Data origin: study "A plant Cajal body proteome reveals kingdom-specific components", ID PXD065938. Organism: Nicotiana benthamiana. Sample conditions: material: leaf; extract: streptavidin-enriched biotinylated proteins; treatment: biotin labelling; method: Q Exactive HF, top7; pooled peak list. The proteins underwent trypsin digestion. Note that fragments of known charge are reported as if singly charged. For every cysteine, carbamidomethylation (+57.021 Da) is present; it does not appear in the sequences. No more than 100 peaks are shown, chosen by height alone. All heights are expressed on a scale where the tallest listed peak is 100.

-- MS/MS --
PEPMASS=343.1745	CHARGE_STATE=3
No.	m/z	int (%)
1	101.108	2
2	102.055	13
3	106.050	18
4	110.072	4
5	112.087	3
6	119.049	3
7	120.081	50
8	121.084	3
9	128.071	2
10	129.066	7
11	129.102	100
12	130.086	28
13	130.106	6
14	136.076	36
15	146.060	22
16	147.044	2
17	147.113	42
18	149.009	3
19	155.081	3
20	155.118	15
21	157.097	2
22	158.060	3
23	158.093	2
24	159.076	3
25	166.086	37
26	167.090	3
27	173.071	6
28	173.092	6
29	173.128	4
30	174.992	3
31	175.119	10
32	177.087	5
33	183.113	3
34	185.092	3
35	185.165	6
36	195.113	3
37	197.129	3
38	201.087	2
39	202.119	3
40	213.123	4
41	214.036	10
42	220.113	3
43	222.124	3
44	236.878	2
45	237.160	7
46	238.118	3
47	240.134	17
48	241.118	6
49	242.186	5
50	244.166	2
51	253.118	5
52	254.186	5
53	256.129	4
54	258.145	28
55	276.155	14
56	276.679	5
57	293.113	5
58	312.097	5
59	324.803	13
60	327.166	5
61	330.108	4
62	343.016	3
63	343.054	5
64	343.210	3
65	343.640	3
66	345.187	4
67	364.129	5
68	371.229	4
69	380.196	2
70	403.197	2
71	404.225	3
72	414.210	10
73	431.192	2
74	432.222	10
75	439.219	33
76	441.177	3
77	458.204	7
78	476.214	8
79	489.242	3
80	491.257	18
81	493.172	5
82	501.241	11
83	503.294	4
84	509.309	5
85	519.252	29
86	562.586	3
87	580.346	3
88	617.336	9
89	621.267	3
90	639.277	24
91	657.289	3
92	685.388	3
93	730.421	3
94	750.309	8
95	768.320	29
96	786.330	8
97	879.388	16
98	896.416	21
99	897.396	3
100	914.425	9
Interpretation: KLEW[Dioxidation]YEK
Conf.: fairly high, 90%
Runners-up: none in contention
Chemical formula: C48H70N10O15; Theoretical neutral mass: 1026.5022 Da; Precursor error: -0.5 ppm; Matched intensity: 40%; Cleavages seen: 5 of 6; Measured neutral mass: 1026.502 Da; Order not shown by the fragments: K1-L2
Peak labels: y1+ (147.113) | y2+ (276.155) | y3+ (439.219) | y3++ (220.113) | y4+ (657.289) | y5+ (786.330) | b2+ (242.186) | b3+ (371.229) | y1-H2O+ (129.102) | y1-NH3+ (130.086) | y2-H2O+ (258.145) | y4-H2O+ (639.277) | y5-H2O+ (768.320) | a1+ (101.108) | imm E (102.055) | imm Y (136.076) | y1-H2O+ iso1 (130.106)